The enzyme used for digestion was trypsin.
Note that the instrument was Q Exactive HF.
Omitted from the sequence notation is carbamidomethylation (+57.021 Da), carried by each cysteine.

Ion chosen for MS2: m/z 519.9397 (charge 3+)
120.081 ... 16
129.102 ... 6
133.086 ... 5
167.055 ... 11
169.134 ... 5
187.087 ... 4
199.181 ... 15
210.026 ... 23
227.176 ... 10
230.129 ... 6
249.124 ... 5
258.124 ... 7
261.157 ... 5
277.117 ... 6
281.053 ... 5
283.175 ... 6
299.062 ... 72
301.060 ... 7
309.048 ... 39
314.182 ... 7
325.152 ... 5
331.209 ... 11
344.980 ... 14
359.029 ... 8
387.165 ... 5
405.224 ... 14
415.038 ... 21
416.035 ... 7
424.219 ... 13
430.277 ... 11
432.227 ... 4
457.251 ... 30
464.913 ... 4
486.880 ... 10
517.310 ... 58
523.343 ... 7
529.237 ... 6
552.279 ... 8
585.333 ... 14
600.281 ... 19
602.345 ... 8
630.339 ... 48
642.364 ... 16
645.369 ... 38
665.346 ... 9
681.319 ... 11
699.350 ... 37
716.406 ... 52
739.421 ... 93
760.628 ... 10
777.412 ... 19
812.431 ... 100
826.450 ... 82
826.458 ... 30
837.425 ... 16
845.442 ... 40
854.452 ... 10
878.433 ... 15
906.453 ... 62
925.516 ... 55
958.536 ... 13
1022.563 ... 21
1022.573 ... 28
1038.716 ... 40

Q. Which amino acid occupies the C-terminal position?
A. Arginine, symbol R.

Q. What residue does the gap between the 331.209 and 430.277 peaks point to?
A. The spacing comes out at 99.068. That corresponds to valine (V), residue mass 99.068.

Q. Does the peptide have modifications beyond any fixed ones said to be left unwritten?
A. No, nothing to report.

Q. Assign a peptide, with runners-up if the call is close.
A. {"AWEAAALEAQSVGVR": "99%"}

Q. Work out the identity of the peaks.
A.
- y3 +GVR, 331.21
- y4 +V, 430.28
- y5 +S, 517.31
- y6 +Q, 645.37
- y7 +A, 716.41
- y8 +E, 845.44
- y9 +L, 958.54
- b2 +AW, 258.12
- b3 +E, 387.17
- b5 +AA, 529.24
- b6 +A, 600.28
- y3-NH3, 314.18
- a2, 230.13
Further peaks fit a co-eluting peptide: ILLFQYNK/2 at m/z 519.80, with b2 227.18, y2 261.16, y3 424.22, y4 552.28, y5 699.35, y6 812.43, y7 925.52